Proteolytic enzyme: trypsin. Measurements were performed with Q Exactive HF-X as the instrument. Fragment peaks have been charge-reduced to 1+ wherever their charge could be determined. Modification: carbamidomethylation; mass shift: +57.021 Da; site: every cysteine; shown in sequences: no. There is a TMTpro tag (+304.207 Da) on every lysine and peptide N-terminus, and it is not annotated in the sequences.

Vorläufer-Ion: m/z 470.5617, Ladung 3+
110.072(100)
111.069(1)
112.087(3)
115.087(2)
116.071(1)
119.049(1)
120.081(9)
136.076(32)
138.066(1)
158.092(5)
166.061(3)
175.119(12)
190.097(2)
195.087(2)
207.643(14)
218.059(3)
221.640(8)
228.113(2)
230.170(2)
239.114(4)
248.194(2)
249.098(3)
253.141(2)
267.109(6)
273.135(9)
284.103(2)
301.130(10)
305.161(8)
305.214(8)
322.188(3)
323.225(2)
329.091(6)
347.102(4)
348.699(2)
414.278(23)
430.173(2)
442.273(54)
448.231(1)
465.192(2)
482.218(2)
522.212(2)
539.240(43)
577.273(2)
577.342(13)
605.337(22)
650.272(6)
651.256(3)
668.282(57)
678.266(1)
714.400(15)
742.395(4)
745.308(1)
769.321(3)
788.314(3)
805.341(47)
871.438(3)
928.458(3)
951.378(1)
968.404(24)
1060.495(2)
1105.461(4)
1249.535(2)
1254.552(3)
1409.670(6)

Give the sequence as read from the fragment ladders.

For precursor m/z 470.5617 and charge 3+: neutral mass 1408.663 Da.

The y ions, taken from the C-terminus, build up from water plus a proton (19.018):
y1 175.119: +156.101 = R
y2 322.188: +147.069 = F
y3 482.218: +160.030 = C(+57.02)
y4 539.240: +57.022 = G
y5 668.282: +129.042 = E
y6 805.341: +137.059 = H
y7 968.404: +163.063 = Y
Step from the final y ion to the whole peptide (MH+): 441.27 = H with the terminal +304.21

b series from the N-terminal end, starting value H+ (1.007):
b1 442.273: +441.266 = H with the terminal +304.21
b2 605.337: +163.064 = Y
b3 742.395: +137.058 = H
b4 871.438: +129.043 = E
b5 928.458: +57.020 = G
From: last b ion; to: whole peptide (MH+ - H2O); difference: 463.20 = an unresolved gap

The sequence assigned to this spectrum is HYHEGCFR, and its computed mass is 1408.663 Da.

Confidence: secure
Assignments:
immonium H	110.072
y5	668.282
b1	442.273
y6	805.341
y4	539.240
immonium Y	136.076
y7	968.404
a1	414.278
b2	605.337
a3	714.400
a2	577.342
y1	175.119
int. YH	301.130
int. YH-CO	273.135
immonium F	120.081
whole tag	305.214
y2-NH3	305.161
b1++	221.640
int. HE	267.109
y5-H2O	650.272
int. EGC-H2O	329.091
precursor	1409.670
y1-NH3	158.092
int. HE-CO	239.114
int. EGC	347.102
b3	742.395
int. HE-H2O	249.098
y6-NH3	788.314
b5	928.458
y2	322.188
y5-NH3	651.256
immonium R-NH3	112.087
int. GC	218.059
b4	871.438
int. YHE	430.173
y4-NH3	522.212
y3-NH3	465.192
y3	482.218
y7-NH3	951.378